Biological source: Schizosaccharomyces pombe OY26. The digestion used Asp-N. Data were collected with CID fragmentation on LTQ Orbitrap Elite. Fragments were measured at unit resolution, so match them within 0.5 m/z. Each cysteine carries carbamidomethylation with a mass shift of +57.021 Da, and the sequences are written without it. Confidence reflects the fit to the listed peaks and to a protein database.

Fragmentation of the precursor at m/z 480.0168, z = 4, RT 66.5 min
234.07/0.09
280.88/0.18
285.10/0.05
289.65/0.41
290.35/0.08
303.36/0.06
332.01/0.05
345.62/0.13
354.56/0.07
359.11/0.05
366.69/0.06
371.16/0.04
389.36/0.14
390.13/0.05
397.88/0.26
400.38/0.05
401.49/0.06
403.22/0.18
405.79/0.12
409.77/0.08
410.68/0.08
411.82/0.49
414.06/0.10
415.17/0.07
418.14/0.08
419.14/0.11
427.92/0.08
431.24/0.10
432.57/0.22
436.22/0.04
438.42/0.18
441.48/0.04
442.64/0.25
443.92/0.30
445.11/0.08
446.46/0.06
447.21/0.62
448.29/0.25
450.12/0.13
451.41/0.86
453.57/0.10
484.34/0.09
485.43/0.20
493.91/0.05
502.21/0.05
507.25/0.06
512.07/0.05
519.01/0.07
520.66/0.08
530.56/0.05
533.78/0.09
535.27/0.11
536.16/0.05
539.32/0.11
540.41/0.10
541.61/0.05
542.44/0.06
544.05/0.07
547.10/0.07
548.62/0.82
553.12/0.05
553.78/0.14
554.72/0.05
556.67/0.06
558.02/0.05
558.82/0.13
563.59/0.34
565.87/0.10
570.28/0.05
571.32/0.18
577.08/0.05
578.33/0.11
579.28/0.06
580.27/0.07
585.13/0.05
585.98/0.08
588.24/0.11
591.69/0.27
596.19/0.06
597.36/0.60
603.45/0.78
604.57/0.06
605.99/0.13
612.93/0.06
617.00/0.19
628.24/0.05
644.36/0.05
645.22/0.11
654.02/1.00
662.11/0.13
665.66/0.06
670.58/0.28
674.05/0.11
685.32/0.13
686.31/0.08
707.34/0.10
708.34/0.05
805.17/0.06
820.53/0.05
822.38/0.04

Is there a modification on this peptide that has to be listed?
The answer is no.

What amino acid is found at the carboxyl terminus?
Lysine, symbol K.

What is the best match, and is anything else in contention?
DSRLVNHFIQEFKRK - almost certain

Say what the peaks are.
[(289.65, "y4^2"), (303.36, "y2"), (359.11, "b3"), (411.82, "b7^2 or y9^3"), (431.24, "y3"), (447.21, "b11^3"), (485.43, "b8^2"), (548.62, "y8^2"), (571.32, "b5"), (578.33, "y4"), (579.28, "y4 M+1"), (605.99, "b10^2"), (617.00, "y9^2"), (670.58, "b11^2"), (674.05, "y10^2"), (685.32, "b6"), (686.31, "b6 M+1"), (707.34, "y5"), (708.34, "y5 M+1"), (822.38, "b7")]

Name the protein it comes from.
Probable heat shock protein ssa2 (ssa2, O59855), residues 232 to 246.

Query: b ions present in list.
b3, b5, b6, b7, b8, b10 and b11.

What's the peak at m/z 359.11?
The ion observed at m/z 359.11 is b3. It represents the first 3 residues (DSR), charge 1+.